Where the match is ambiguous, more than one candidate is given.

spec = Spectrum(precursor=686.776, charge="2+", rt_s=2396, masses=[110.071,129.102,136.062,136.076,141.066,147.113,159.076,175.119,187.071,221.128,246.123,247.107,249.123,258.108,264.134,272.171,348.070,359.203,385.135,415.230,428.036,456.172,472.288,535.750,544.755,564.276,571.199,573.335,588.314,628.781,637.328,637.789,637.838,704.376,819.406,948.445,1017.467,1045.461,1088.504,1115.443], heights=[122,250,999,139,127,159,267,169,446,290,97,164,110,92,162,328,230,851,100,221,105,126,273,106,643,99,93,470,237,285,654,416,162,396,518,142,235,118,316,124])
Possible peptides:
* GEAS(ph)EDMTISPR (confidence 99%)
PTMs: phosphorylation on S4 | Elemental formula: C51H86N15O25PS | Monoisotopic mass: 1371.5378 Da | Backbone bonds with an ion: 10 of 11 | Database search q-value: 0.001 | Observed mass: 1371.537 Da
Interpreted peaks:
159.076: a2
175.119: y1
187.071: b2
258.108: b3
272.171: y2
359.203: y3
456.172: b5-H3PO4
472.288: y4
544.755: y10-H3PO4(2+)
571.199: b6-H3PO4
573.335: y5
637.789: precursor-H3PO4(2+)
704.376: y6
819.406: y7
948.445: y8
1017.467: y9-H3PO4
1088.504: y10-H3PO4
1115.443: y9

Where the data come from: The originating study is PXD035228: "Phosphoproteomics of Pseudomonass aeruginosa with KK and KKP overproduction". Sample: Pseudomonas aeruginosa PAO1. Sample conditions: strain: PAO1; genotype: overexpression of pfkA-pfkB-pfpC (KKP) from pHERD20T; treatment: L-arabinose induction; medium: LB with ampicillin. Proteins were digested with trypsin. MS2 spectra: HCD, acquired on Q Exactive HF.